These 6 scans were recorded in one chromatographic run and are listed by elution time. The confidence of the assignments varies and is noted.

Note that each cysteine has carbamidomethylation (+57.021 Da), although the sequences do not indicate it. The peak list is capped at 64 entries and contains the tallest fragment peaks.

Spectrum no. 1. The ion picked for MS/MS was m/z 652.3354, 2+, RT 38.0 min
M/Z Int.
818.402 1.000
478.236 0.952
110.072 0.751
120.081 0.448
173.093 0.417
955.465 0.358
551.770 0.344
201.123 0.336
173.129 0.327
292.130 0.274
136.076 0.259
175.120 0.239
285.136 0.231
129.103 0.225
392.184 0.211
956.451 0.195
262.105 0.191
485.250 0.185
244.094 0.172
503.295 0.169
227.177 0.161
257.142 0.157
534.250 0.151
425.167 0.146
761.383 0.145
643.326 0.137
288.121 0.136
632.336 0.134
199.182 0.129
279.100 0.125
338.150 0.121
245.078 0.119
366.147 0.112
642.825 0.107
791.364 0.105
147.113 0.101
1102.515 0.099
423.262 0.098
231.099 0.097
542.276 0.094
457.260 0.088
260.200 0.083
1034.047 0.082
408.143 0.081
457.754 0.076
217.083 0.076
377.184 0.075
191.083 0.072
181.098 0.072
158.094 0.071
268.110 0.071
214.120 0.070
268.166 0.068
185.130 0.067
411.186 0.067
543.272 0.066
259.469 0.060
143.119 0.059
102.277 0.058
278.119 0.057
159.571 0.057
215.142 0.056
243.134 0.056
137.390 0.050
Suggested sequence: SLFHGEEGTAVR as its M+1 isotope
Confidence in the match: 0.90
Also possible: n/a
Elemental formula: C56H87N17O19
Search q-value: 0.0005
Order not fixed by the main ion series: S1-L2, G8-V11
Fragment matches:
m/z 110.072: Imm-H
m/z 120.081: Imm-F
m/z 158.094: y1-NH3
m/z 173.093: internal-TA
m/z 173.129: a2
m/z 175.120: y1
m/z 201.123: b2
m/z 257.142: internal-FH-CO
m/z 285.136: internal-FH
m/z 288.121: internal-EGT
m/z 457.260: a4
m/z 478.236: y9^2
m/z 485.250: b4
m/z 503.295: y5
m/z 542.276: b5
m/z 551.770: y10^2
m/z 632.336: y6
m/z 642.825: precursor-H2O^2
m/z 643.326: precursor-H2O^2+i
m/z 761.383: y7
m/z 818.402: y8
m/z 955.465: y9

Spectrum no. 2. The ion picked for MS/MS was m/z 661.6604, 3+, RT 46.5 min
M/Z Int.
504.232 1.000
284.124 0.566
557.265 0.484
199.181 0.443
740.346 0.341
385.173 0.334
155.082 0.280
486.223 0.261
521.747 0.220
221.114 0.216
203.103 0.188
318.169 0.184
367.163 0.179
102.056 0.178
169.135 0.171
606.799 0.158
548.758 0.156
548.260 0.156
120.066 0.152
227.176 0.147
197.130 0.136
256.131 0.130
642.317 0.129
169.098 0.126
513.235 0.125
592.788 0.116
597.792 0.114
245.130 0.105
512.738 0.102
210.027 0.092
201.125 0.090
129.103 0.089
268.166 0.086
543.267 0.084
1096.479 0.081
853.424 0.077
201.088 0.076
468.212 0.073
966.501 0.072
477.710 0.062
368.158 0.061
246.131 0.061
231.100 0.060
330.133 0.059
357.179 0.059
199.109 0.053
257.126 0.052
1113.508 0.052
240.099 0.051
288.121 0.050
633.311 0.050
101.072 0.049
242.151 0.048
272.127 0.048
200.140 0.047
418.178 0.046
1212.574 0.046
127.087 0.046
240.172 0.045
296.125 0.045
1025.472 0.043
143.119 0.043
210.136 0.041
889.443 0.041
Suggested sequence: QQQKEAEEAAVAPVPGETT
Confidence in the match: 0.99
Also possible: n/a
Elemental formula: C83H135N23O33
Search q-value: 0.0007
Order not fixed by the main ion series: Q3-E5, A12-V14, P15-E17
Fragment matches:
m/z 101.072: a1
m/z 102.056: y1-H2O
m/z 120.066: y1
m/z 127.087: internal-PG-CO
m/z 155.082: internal-PG
m/z 169.098: internal-AP
m/z 169.135: internal-PV-CO
m/z 197.130: internal-PV
m/z 201.088: internal-EA
m/z 203.103: y2-H2O
m/z 221.114: y2
m/z 231.100: internal-ET
m/z 240.099: b2-NH3
m/z 242.151: internal-AAV
m/z 257.126: b2
m/z 268.166: internal-VAP
m/z 272.127: internal-EAA
m/z 284.124: internal-PGE
m/z 288.121: internal-GET
m/z 330.133: internal-EAE
m/z 357.179: b6^2
m/z 368.158: b3-NH3
m/z 385.173: internal-PGET
m/z 477.710: b8-NH3^2
m/z 486.223: b8^2
m/z 504.232: y5
m/z 512.738: b9-H2O^2
m/z 513.235: b9-NH3^2
m/z 521.747: b9^2
m/z 548.260: b10-H2O^2
m/z 548.758: b10-NH3^2
m/z 557.265: b10^2
m/z 597.792: b11-H2O^2
m/z 606.799: b11^2
m/z 633.311: b12-H2O^2
m/z 642.317: b5
m/z 1025.472: b9-NH3
m/z 1096.479: b10-NH3
m/z 1113.508: b10
m/z 1212.574: b11

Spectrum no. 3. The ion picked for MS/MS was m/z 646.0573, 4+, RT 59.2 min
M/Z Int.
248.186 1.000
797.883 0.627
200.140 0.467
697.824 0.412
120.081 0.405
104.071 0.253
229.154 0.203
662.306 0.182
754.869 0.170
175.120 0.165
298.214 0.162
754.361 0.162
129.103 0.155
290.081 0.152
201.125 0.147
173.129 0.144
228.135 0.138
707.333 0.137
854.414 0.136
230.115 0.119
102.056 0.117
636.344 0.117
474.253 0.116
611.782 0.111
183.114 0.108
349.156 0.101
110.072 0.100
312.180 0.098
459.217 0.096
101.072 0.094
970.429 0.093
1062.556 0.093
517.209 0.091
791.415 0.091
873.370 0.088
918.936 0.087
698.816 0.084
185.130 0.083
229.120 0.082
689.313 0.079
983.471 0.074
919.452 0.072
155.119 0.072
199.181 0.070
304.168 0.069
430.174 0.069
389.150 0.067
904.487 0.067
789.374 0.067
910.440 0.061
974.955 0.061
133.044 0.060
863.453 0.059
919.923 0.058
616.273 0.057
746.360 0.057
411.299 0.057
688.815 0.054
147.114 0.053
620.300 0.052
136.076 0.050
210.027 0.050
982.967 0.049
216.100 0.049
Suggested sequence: NICEVQEISIATCDNVHREHR as its M+1 isotope
Confidence in the match: 0.98
Also possible: n/a
Elemental formula: C104H170N36O37S2
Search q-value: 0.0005
Order not fixed by the main ion series: N1-I2, C3-E4, C13-D14, N15-E19
Fragment matches:
m/z 101.072: Imm-Q
m/z 102.056: Imm-E
m/z 110.072: Imm-H
m/z 133.044: Imm-C(cam)
m/z 175.120: y1
m/z 200.140: a2
m/z 228.135: b2
m/z 312.180: y2
m/z 389.150: internal-CEV
m/z 474.253: y7^2
m/z 517.209: b4
m/z 611.782: y9^2
m/z 616.273: b5
m/z 662.306: y10^2
m/z 688.815: y11-H2O^2
m/z 689.313: y11-NH3^2
m/z 697.824: y11^2
m/z 754.361: y12^2
m/z 754.869: y12^2+i
m/z 789.374: y13-NH3^2
m/z 797.883: y13^2
m/z 854.414: y14^2
m/z 873.370: b7
m/z 910.440: y15-NH3^2
m/z 918.936: y15^2
m/z 982.967: y16^2
m/z 983.471: y16^2+i

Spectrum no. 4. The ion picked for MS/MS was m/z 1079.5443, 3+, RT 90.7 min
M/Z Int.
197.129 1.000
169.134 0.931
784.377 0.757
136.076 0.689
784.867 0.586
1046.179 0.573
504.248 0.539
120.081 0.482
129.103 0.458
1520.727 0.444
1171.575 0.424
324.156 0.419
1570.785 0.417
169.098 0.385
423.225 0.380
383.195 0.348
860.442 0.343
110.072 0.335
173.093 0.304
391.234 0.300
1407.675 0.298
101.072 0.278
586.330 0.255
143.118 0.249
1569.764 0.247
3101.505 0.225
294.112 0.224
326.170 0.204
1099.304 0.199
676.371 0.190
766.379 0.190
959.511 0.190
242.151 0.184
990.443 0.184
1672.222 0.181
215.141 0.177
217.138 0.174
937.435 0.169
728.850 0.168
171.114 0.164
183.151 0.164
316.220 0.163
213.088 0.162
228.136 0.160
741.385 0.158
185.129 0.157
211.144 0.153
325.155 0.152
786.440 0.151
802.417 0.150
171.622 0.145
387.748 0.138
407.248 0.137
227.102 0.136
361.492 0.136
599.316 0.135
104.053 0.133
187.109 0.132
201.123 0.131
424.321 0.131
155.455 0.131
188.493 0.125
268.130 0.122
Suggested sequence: VPPEPFVFGASWSHQPSTLPDVPSPSTPFK as its M+1 isotope
Confidence in the match: 0.60
Also possible: something unlisted, 0.40
Fragment matches:
m/z 101.072: Imm-Q
m/z 110.072: Imm-H
m/z 120.081: Imm-F
m/z 129.103: y1-H2O
m/z 169.134: a2
m/z 197.129: b2
m/z 324.156: internal-PPE
m/z 326.170: internal-LPD
m/z 383.195: internal-PSTP
m/z 391.234: y3
m/z 423.225: b4
m/z 676.371: y6
m/z 860.442: y8
m/z 959.511: y9
m/z 1520.727: b14-H2O

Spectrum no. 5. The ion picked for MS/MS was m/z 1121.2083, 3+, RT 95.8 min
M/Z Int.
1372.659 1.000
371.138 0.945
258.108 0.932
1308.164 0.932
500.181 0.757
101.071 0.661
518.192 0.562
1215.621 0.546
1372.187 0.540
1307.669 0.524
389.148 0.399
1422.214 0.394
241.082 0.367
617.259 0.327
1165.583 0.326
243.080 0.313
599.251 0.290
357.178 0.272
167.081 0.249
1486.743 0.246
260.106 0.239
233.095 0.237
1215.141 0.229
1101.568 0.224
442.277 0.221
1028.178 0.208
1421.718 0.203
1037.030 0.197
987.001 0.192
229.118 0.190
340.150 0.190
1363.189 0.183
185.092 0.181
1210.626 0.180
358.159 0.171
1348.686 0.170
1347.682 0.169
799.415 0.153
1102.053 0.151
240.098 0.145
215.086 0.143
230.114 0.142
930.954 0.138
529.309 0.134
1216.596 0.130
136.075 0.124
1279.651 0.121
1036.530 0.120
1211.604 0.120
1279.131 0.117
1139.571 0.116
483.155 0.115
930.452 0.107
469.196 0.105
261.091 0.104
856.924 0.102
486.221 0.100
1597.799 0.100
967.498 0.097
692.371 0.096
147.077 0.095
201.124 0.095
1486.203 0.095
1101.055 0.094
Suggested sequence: EMQEVEGQVEEVLFDHLHATAFQYSPLGR as its M+2 isotope
Confidence in the match: 0.98
Also possible: n/a
Elemental formula: C149H223N39O48S
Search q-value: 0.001
Order not fixed by the main ion series: E1-M2, Q8-V9, H16-L17, T20-A21, F22-Q23, P26-R29
Fragment matches:
m/z 101.071: Imm-Q
m/z 136.075: Imm-Y
m/z 167.081: internal-SP-H2O
m/z 185.092: internal-SP
m/z 201.124: internal-EV-CO
m/z 229.118: internal-EV
m/z 230.114: internal-QE-CO
m/z 233.095: a2
m/z 240.098: internal-QE-H2O
m/z 243.080: b2-H2O
m/z 258.108: internal-QE
m/z 260.106: internal-MQ
m/z 261.091: b2
m/z 340.150: internal-EVE-H2O
m/z 357.178: internal-QEV
m/z 358.159: internal-EVE
m/z 371.138: b3-H2O
m/z 389.148: b3
m/z 442.277: y4
m/z 486.221: internal-QEVE
m/z 500.181: b4-H2O
m/z 518.192: b4
m/z 529.309: y5
m/z 599.251: b5-H2O
m/z 617.259: b5
m/z 692.371: y6
m/z 799.415: y14^2
m/z 856.924: y15^2
m/z 930.452: y16^2
m/z 930.954: y16^2+i
m/z 967.498: y8
m/z 987.001: y17^2
m/z 1036.530: y18^2
m/z 1037.030: y18^2+i
m/z 1101.055: y19^2
m/z 1139.571: y10
m/z 1165.583: y20^2
m/z 1210.626: y11
m/z 1279.131: y22^2
m/z 1307.669: y23^2
m/z 1308.164: y23^2+i
m/z 1347.682: y12
m/z 1348.686: y12+i
m/z 1363.189: y24-H2O^2
m/z 1372.187: y24^2
m/z 1421.718: y25^2
m/z 1422.214: y25^2+i
m/z 1486.203: y26^2
m/z 1597.799: y14

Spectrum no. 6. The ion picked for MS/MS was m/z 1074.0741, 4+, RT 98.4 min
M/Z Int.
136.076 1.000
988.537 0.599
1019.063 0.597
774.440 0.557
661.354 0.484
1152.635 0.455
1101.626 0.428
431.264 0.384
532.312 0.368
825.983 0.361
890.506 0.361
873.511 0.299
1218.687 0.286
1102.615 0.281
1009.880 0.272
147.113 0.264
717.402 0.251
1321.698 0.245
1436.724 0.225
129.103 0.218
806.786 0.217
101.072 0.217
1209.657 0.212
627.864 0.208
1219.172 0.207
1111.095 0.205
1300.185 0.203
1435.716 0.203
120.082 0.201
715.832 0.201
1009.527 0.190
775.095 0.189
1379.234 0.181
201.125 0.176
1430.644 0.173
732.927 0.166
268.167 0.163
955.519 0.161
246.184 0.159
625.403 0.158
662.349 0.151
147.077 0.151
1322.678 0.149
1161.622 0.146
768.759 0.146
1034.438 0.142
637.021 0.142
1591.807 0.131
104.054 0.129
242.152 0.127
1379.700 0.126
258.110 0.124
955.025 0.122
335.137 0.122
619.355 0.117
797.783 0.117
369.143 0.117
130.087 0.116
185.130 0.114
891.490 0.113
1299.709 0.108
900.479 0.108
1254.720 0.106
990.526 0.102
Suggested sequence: LRELLKQSQSAPLSVEEQIATIYTGVN(deam)GYLDVLETGQVK as its M+2 isotope
Confidence in the match: 0.90
Also possible: n/a
Elemental formula: C190H312N48O64
Order not fixed by the main ion series: L1-L5, K6-A11, P12-L13, S14-V15, I22-Y23, G25-V26, G36-Q37
Fragment matches:
m/z 101.072: Imm-Q
m/z 129.103: y1-H2O
m/z 130.087: y1-NH3
m/z 136.076: Imm-Y
m/z 147.113: y1
m/z 185.130: internal-IA
m/z 201.125: internal-LS
m/z 242.152: internal-QI
m/z 246.184: y2
m/z 258.110: internal-EQ
m/z 431.264: y4
m/z 532.312: y5
m/z 619.355: b11-NH3^2
m/z 625.403: b5
m/z 627.864: b11^2
m/z 637.021: b17^3
m/z 661.354: y6
m/z 717.402: b19^3
m/z 732.927: b13^2
m/z 774.440: y7
m/z 825.983: b15^2
m/z 873.511: y8
m/z 890.506: b16^2
m/z 900.479: b24^3
m/z 955.025: b17^2
m/z 955.519: b17^2+i
m/z 988.537: y9
m/z 1009.880: b28^3
m/z 1019.063: b18^2
m/z 1101.626: y10
m/z 1102.615: b20-NH3^2
m/z 1111.095: b20^2
m/z 1152.635: b21-H2O^2
m/z 1161.622: b21^2
m/z 1209.657: b22-NH3^2
m/z 1254.720: b11
m/z 1299.709: b23^2
m/z 1321.698: y12
m/z 1436.724: y13

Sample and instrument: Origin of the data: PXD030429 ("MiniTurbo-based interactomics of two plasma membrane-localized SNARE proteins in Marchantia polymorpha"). Taxon: Marchantia polymorpha. The protein sample was treated with trypsin for digestion. Setup: Q Exactive, HCD.